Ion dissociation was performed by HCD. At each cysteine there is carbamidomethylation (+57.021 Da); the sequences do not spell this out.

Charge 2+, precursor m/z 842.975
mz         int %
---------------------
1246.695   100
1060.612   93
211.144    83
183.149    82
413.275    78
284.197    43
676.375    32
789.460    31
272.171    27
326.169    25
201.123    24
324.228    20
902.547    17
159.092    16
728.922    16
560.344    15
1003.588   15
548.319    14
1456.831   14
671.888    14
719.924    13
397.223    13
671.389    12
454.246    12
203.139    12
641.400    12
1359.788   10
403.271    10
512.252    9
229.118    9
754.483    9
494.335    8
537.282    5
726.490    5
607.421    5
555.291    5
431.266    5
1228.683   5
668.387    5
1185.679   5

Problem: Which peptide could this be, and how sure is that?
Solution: DIPIWGTLIQYIRP - 0.99

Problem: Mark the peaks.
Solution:
1246.695 y10
1060.612 y9
211.144 internal IP
183.149 internal IP-CO
676.375 y5
789.460 y6
272.171 y2
326.169 b3
201.123 a2
324.228 internal IPI
902.547 y7
159.092 immonium W
728.922 y12^2+
1003.588 y8
548.319 y4
1456.831 y12
671.888 y11-NH3^2+
719.924 y12-H2O^2+
397.223 internal PIW
671.389 y11-H2O^2+
454.246 internal PIWG
1359.788 y11
229.118 b2
555.291 internal PIWGT
1228.683 y10-H2O